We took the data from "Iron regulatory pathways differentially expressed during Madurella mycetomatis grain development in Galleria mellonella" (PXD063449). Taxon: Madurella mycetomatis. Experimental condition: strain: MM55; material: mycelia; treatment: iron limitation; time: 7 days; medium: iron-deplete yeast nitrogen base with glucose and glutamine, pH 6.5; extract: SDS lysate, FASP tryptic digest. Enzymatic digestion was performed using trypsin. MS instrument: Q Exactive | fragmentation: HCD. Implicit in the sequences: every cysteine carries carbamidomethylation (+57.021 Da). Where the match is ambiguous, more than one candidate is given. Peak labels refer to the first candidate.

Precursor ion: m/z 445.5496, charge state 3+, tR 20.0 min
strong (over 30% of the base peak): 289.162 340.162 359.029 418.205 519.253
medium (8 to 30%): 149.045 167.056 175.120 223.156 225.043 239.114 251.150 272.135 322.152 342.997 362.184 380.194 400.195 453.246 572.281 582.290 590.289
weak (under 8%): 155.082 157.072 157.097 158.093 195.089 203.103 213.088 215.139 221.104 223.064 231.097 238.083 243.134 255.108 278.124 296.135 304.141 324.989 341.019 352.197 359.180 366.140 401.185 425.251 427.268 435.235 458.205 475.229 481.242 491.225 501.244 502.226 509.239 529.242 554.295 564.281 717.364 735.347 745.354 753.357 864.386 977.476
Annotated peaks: 175.120 y1 +R, 289.162 y2 +N, 418.205 y3 +E, 519.253 y4 +T, 590.289 y5 +A, 753.357 y6 +Y, 203.103 b2 +TT, 340.162 b3 +H, 453.246 b4 +L, 582.290 b5 +E, 745.354 b6 +Y, 158.093 y1-NH3, 272.135 y2-NH3, 400.195 y3-H2O, 501.244 y4-H2O, 502.226 y4-NH3, 572.281 y5-H2O, 735.347 y6-H2O, 864.386 y7-H2O, 977.476 y8-H2O, 322.152 b3-H2O, 435.235 b4-H2O, 564.281 b5-H2O, 425.251 a4, 554.295 a5, 213.088 int TE-H2O, 215.139 int LE-CO, 221.104 int TH-H2O, 223.156 int HL-CO, 231.097 int TE, 239.114 int TH, 243.134 int LE, 251.150 int HL, 352.197 int THL, 362.184 int HLE-H2O, 380.194 int HLE, 481.242 int THLE
Proposed sequence: TTHLEYATENR (confident, 99%)
Modifications: none | Formula: C56H87N17O21 | Precursor mass error: +0.5 ppm | Bonds covered: 9 of 10 | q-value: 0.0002 | Source protein: Elongation factor Tu (MMYC01_203541, A0A175WBP1) | Organism: Madurella mycetomatis | Observed mass: 1333.627 Da